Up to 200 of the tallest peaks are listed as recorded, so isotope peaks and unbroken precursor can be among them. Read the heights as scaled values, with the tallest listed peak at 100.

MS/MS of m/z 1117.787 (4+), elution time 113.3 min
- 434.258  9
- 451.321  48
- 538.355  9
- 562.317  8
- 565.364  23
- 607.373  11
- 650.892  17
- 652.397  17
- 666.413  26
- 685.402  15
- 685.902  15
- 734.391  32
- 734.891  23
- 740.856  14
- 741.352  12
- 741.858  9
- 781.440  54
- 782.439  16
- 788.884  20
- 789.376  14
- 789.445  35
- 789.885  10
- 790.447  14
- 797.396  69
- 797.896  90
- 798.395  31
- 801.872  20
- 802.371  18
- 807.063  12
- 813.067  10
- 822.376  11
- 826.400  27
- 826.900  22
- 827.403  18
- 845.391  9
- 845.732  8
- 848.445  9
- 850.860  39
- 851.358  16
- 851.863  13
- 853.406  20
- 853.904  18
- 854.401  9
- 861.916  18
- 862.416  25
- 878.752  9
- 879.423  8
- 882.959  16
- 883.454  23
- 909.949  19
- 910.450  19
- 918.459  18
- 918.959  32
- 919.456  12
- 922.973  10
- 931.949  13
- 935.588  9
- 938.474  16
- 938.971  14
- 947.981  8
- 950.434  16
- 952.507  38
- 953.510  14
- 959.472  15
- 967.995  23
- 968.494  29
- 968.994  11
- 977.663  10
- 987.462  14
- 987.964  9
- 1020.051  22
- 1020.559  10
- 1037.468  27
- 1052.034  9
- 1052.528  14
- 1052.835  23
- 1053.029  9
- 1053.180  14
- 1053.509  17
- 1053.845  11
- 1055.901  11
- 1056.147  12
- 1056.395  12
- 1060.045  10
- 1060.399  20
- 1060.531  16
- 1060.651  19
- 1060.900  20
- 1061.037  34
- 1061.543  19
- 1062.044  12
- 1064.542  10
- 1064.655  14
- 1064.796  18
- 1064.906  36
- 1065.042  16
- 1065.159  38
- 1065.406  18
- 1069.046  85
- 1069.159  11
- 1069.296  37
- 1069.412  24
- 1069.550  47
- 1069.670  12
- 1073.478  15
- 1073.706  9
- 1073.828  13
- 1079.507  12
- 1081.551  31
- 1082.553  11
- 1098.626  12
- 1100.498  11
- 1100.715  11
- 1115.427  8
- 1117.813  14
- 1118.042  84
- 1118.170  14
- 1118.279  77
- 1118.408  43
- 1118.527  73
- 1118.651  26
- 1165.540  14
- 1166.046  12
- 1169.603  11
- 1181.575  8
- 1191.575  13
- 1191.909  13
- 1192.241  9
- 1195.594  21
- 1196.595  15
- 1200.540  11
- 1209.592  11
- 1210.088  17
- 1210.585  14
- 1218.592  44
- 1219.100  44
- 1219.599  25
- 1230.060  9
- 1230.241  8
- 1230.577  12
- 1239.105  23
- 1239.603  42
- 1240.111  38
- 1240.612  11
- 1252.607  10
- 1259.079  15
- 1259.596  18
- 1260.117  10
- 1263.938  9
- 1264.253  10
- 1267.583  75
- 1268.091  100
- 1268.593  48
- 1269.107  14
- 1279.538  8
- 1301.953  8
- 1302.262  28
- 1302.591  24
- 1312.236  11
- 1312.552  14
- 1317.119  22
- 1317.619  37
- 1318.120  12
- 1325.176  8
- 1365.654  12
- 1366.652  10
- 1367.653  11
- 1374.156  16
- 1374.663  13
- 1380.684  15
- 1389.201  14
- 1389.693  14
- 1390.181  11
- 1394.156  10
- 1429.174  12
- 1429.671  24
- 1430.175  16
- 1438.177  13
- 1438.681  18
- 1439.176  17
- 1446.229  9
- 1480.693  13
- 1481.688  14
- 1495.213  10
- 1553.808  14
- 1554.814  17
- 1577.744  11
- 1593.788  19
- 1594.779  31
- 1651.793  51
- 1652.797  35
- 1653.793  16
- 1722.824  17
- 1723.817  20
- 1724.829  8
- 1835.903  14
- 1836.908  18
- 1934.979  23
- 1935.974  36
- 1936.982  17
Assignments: [(451.321, "y1"), (565.364, "y2"), (666.413, "y3"), (781.440, "y4"), (607.373, "y5^2"), (650.892, "y6^2"), (734.391, "y7^2"), (848.445, "y9^2"), (931.949, "y10^2"), (1267.583, "y16^2"), (845.391, "y16^3"), (1317.119, "y17^2"), (1438.177, "y19^2"), (434.258, "b1"), (562.317, "b2"), (789.445, "b5"), (952.507, "b6"), (1081.551, "b7"), (1195.594, "b8"), (1252.607, "b9"), (1480.693, "b11"), (1593.788, "b12"), (1722.824, "b13"), (1835.903, "b14"), (1934.979, "b15"), (685.402, "y7-H3PO4^2"), (882.959, "y10-H3PO4^2"), (987.462, "y11-H2O^2"), (1061.037, "y13-H3PO4^2"), (1165.540, "y14-H2O^2"), (1230.060, "y15-H2O^2"), (1218.592, "y16-H3PO4^2"), (1259.079, "y16-NH3^2"), (1389.201, "y19-H3PO4^2"), (1429.174, "y19-H2O^2"), (1429.671, "y19-NH3^2"), (802.371, "internal S(+79.97)SK(+304.21)D"), (685.902, "y7-H3PO4^2 13C"), (734.891, "y7^2 13C"), (782.439, "y4 13C"), (790.447, "b5 13C"), (845.732, "y16^3 13C"), (883.454, "y10-H3PO4^2 13C"), (953.510, "b6 13C"), (987.964, "y11-H2O^2 13C"), (1061.543, "y13-H3PO4^2 13C"), (1062.044, "y13-H3PO4^2 13C2"), (1082.553, "b7 13C"), (1166.046, "y14-H2O^2 13C"), (1196.595, "b8 13C"), (1219.100, "y16-H3PO4^2 13C"), (1219.599, "y16-H3PO4^2 13C2"), (1268.091, "y16^2 13C"), (1268.593, "y16^2 13C2"), (1317.619, "y17^2 13C"), (1318.120, "y17^2 13C2"), (1389.693, "y19-H3PO4^2 13C"), (1430.175, "y19-NH3^2 13C"), (1438.681, "y19^2 13C"), (1439.176, "y19^2 13C2"), (1481.688, "b11 13C"), (1594.779, "b12 13C"), (1723.817, "b13 13C"), (1724.829, "b13 13C2"), (1836.908, "b14 13C"), (1935.974, "b15 13C"), (1936.982, "b15 13C2")]
Top candidate: (+304.21)-EQGGLYENGNNIEIVGEENIES(+79.97)DIS(+79.97)SK(+304.21)DTNK(+304.21) [0.80] / (+304.21)-EQGGLYENGNNIEIVGEENIES(+79.97)DISS(+79.97)K(+304.21)DTNK(+304.21) [0.20]
The peaks do not settle the modification site.
Organism: Plasmodium falciparum
Measured neutral mass: 4467.119 Da

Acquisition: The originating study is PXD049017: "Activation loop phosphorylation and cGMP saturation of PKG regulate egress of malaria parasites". The sample comes from Plasmodium falciparum 3D7. Sample conditions: strain: 3D7; material: schizonts; treatment: compound 2 for 2 h then washout for 15 min; extract: phosphopeptides (SMOAC TiO2 and Fe-NTA), high pH reversed-phase fraction; tmt mix: PKG-GFP control, pkg T695A and pkg T695E lines (rapamycin treated), 3 biological x 2 technical replicates; fraction: 4. Proteolysis: trypsin. Precursors were fragmented using CID; instrument: Orbitrap Eclipse.